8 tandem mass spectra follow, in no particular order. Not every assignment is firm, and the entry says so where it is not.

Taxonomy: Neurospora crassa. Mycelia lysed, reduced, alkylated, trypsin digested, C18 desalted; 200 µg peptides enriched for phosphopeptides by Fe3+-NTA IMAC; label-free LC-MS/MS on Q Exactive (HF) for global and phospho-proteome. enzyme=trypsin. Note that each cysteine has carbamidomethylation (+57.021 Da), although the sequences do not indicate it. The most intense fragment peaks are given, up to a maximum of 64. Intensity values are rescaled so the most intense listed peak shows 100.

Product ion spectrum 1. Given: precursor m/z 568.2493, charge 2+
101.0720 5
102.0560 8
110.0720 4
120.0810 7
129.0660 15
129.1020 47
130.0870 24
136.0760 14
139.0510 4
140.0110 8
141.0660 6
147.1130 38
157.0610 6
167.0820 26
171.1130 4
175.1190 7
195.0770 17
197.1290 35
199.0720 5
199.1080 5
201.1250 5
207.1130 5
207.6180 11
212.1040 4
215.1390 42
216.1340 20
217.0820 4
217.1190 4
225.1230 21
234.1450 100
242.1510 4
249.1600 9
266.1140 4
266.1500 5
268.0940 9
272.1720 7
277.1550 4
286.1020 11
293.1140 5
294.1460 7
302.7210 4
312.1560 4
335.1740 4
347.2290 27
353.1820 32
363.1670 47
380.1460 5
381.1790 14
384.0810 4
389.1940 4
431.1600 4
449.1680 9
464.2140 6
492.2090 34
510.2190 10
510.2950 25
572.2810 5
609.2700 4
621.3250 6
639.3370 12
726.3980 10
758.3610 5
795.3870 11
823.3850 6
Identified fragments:
147.1130 → y1
234.1450 → y2
347.2290 → y3
510.2950 → y4
639.3370 → y5
129.1020 → y1-H2O
130.0870 → y1-NH3
216.1340 → y2-H2O
217.1190 → y2-NH3
621.3250 → y5-H2O
795.3870 → y7-H3PO4
225.1230 → b2-H2O
312.1560 → b3-H3PO4
102.0560 → a1
215.1390 → a2
199.0720 → internal SE-H2O
201.1250 → internal IS
217.0820 → internal SE
249.1600 → internal YI-CO
277.1550 → internal YI
293.1140 → internal EY
380.1460 → internal SEY
384.0810 → internal S[Phospho]SE
136.0760 → immonium Y
First choice: ELS[Phospho]SEYISK (0.80) / ELSS[Phospho]EYISK (0.15)
Protein's organism: Neurospora crassa

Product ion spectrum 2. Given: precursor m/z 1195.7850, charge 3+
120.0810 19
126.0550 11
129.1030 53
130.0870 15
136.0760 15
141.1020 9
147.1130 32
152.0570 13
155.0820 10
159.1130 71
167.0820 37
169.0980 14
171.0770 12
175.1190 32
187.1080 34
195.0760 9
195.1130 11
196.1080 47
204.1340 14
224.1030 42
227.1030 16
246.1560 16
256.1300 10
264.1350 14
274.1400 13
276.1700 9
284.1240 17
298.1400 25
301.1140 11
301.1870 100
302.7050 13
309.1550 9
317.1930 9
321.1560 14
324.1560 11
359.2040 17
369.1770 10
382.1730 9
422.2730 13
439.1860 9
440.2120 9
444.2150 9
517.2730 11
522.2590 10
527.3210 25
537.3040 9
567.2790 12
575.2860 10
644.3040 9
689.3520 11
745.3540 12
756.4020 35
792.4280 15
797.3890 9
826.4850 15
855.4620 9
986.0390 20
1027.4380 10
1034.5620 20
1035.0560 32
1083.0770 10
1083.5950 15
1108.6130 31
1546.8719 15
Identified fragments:
147.1130 → y1
422.2730 → y3
537.3040 → y4
797.3890 → y6
1027.4380 → y8
187.1080 → b2
274.1400 → b3
129.1030 → y1-H2O
130.0870 → y1-NH3
169.0980 → b2-H2O
256.1300 → b3-H2O
159.1130 → a2
324.1560 → internal PPE
439.1860 → internal PPED
120.0810 → immonium F
136.0760 → immonium Y
First choice: SVSSTS[Phospho]GMLS[Phospho]PPEDEGEYDDLSDDDMEDFKK (0.20) / SVSSTSGMLS[Phospho]PPEDEGEYDDLS[Phospho]DDDMEDFKK (0.10) / SVSST[Phospho]SGMLS[Phospho]PPEDEGEYDDLSDDDMEDFKK (0.05) / SVSS[Phospho]TSGMLS[Phospho]PPEDEGEYDDLSDDDMEDFKK (0.05) / something else (0.60)

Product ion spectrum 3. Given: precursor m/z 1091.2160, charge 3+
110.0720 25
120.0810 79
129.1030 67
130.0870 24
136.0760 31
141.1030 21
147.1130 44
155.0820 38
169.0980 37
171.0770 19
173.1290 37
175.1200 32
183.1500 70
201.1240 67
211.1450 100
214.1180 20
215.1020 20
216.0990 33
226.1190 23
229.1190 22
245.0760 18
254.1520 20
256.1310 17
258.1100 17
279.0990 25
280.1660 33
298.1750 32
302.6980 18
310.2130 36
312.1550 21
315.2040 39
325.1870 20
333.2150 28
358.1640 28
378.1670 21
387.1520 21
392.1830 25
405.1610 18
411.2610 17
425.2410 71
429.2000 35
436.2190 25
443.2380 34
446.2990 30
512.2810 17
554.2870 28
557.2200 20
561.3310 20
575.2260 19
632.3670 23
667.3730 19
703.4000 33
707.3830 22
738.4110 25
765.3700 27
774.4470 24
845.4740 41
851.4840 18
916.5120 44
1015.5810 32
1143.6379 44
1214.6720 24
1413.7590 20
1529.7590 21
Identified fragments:
147.1130 → y1
315.2040 → y3
765.3700 → y15 2+
201.1240 → b2
298.1750 → b3
411.2610 → b4
1214.6720 → b11
129.1030 → y1-H2O
130.0870 → y1-NH3
280.1660 → b3-H2O
173.1290 → a2
254.1520 → internal PGV
256.1310 → internal TPG
258.1100 → internal AAD
310.2130 → internal PLV
325.1870 → internal PGVA
358.1640 → internal DEL
378.1670 → internal YDV
392.1830 → internal LYD
425.2410 → internal PLVD
429.2000 → internal DELA
554.2870 → internal PLVDE
110.0720 → immonium H
136.0760 → immonium Y
First choice: LSPLVDELALYDVVNTPGVAADLSHISS[Phospho]PAK (0.50) / LSPLVDELALYDVVNTPGVAADLS[Phospho]HISSPAK (0.25) / LSPLVDELALYDVVNTPGVAADLSHIS[Phospho]SPAK (0.20)
Protein's organism: Neurospora crassa

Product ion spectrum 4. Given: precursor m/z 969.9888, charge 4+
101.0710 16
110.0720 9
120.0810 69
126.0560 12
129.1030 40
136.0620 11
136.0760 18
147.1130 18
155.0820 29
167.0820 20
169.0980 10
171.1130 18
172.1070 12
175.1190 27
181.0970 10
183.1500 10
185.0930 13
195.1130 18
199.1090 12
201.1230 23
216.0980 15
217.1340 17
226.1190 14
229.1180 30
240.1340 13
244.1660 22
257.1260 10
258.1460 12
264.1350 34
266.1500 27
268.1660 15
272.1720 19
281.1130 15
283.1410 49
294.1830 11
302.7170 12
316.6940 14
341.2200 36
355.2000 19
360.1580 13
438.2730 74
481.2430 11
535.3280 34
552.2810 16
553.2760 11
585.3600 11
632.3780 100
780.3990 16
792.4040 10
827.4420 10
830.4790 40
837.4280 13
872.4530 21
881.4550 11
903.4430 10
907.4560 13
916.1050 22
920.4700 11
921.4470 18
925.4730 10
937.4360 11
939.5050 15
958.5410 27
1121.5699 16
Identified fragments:
147.1130 → y1
244.1660 → y2
341.2200 → y3
171.1130 → y3 2+
438.2730 → y4
535.3280 → y5
268.1660 → y5 2+
632.3780 → y6
316.6940 → y6 2+
830.4790 → y8
958.5410 → y10
939.5050 → y19 2+
216.0980 → b2
129.1030 → y1-H2O
481.2430 → b5-H3PO4
552.2810 → b6-H3PO4
226.1190 → internal PAG
257.1260 → internal QGA
266.1500 → internal PPA
283.1410 → internal PGQ
101.0710 → immonium Q
120.0810 → immonium F
First choice: NTPS[Phospho]VAPLTSPFPGQPGIASPPPAGPFQQGAPTPPPPPK (0.45) / NTPSVAPLTS[Phospho]PFPGQPGIASPPPAGPFQQGAPTPPPPPK (0.30) / NT[Phospho]PSVAPLTSPFPGQPGIASPPPAGPFQQGAPTPPPPPK (0.05) / something else (0.20)

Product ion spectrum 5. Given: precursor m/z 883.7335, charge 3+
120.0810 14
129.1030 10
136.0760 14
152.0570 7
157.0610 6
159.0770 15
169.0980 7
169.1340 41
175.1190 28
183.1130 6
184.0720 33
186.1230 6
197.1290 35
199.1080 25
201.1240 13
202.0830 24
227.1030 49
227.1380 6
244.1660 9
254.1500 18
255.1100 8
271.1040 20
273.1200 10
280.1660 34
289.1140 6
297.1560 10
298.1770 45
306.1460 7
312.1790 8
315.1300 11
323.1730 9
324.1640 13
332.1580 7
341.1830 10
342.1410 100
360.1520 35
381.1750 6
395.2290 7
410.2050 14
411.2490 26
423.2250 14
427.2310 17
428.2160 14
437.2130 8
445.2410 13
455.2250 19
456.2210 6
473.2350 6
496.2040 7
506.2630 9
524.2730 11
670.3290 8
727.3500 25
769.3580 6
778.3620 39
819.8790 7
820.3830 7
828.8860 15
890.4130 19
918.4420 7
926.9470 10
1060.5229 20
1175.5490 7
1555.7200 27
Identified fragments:
175.1190 → y1
312.1790 → y2
411.2490 → y3
670.3290 → y6
727.3500 → y7
890.4130 → y8
1060.5229 → y10
1175.5490 → y11
159.0770 → b2
273.1200 → b3
360.1520 → b4
473.2350 → b5
1555.7200 → y15-H3PO4
828.8860 → y16-H3PO4 2+
926.9470 → y18-H3PO4 2+
255.1100 → b3-H2O
342.1410 → b4-H2O
455.2250 → b5-H2O
332.1580 → a4
445.2410 → a5
169.1340 → internal PV-CO
183.1130 → internal SI-H2O
184.0720 → internal SN-H2O
197.1290 → internal PV
199.1080 → internal TP
201.1240 → internal SI
202.0830 → internal SN
227.1030 → internal PE
271.1040 → internal SNS-H2O
280.1660 → internal SIP-H2O
289.1140 → internal SNS
298.1770 → internal SIP
395.2290 → internal PVTP
423.2250 → internal PEPV
524.2730 → internal PEPVT
136.0760 → immonium Y
First choice: ASNSIPEPVTPVS[Phospho]DDGLYGSGDVHR (0.98)
Mods: phosphorylation on S13
Formula: C109H170N31O44P
Calculated monoisotopic mass: 2648.1756 Da
Protein's organism: Neurospora crassa
Order not fixed by the main ion series: A1-S2, P6-D14, G16-L17, S20-D22

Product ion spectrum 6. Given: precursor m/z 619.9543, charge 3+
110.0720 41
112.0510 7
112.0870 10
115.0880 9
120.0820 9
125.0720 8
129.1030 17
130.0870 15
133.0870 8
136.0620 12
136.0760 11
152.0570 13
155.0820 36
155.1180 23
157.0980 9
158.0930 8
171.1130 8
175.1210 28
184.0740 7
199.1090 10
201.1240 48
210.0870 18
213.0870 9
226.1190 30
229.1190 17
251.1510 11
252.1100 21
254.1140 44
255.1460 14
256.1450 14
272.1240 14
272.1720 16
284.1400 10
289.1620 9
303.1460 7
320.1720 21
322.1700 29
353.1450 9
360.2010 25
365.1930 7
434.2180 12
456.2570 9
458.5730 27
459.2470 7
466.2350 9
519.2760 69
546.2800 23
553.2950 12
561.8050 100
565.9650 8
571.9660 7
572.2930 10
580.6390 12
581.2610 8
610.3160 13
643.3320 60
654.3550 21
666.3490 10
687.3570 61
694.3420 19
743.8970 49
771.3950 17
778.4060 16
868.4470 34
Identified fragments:
175.1210 → y1
289.1620 → y3
360.2010 → y4
546.2800 → y5
643.3320 → y6
322.1700 → y6 2+
771.3950 → y8
868.4470 → y9
229.1190 → b2
158.0930 → y1-NH3
687.3570 → y14-H2O 2+
466.2350 → b5-H3PO4
581.2610 → b6-H3PO4
694.3420 → b7-H3PO4
201.1240 → a2
226.1190 → internal PGA
112.0870 → immonium R-NH3
First choice: DLAS[Phospho]PDLPTPGAPWAGGR (0.50) / DLASPDLPT[Phospho]PGAPWAGGR (0.45)
Protein's organism: Neurospora crassa

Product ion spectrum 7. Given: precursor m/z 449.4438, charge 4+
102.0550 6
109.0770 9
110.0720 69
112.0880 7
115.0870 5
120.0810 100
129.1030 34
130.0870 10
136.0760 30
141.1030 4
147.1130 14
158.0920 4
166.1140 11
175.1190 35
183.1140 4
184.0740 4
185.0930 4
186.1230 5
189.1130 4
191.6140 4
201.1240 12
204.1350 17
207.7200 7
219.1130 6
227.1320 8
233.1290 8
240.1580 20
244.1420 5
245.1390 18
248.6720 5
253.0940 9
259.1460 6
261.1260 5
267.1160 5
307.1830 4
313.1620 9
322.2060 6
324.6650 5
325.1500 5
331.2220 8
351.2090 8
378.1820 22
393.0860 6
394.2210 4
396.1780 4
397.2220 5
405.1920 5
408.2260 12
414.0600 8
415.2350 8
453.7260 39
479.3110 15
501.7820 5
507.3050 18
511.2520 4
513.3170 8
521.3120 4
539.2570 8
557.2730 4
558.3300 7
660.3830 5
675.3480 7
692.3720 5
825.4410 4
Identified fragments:
175.1190 → y1
331.2220 → y2
166.1140 → y2 2+
259.1460 → y4 2+
453.7260 → y7 2+
244.1420 → b2
158.0920 → y1-NH3
313.1620 → b3-H3PO4
539.2570 → b5-H3PO4
396.1780 → b7-H3PO4 2+
102.0550 → immonium E
110.0720 → immonium H
112.0880 → immonium R-NH3
136.0760 → immonium Y
First choice: SRS[Phospho]PEHDPYEADRR (0.95) / S[Phospho]RSPEHDPYEADRR (0.05)
Mods: phosphorylation on S3
Formula: C70H108N25O29P
Calculated monoisotopic mass: 1793.7482 Da
Protein's organism: Neurospora crassa
Order not fixed by the main ion series: S1-R2, S3-D7, P8-E10, A11-D12

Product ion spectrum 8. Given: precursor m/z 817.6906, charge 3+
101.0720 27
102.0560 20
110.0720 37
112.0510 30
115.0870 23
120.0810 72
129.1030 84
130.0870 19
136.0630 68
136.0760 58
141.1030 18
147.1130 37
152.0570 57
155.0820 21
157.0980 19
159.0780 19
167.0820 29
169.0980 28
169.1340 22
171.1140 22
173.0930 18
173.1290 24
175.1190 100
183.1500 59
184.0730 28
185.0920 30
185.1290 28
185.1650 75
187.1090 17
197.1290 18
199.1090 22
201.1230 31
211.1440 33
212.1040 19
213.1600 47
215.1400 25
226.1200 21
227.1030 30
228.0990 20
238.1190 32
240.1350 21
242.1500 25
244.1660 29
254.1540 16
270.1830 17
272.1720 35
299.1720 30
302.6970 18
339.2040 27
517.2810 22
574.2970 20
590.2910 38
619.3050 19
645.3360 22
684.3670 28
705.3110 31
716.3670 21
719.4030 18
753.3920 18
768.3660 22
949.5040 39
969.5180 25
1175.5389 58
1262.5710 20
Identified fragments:
175.1190 → y1
619.3050 → y5
684.3670 → b6
753.3920 → b7-H3PO4
102.0560 → immonium E
120.0810 → immonium F
First choice: AREEVVS[Phospho]S[Phospho]PDGTPSFISIEDR (0.15) / AREEVVSS[Phospho]PDGT[Phospho]PSFISIEDR (0.15) / AREEVVSS[Phospho]PDGTPS[Phospho]FISIEDR (0.10) / AREEVVS[Phospho]SPDGT[Phospho]PSFISIEDR (0.10) / something else (0.50)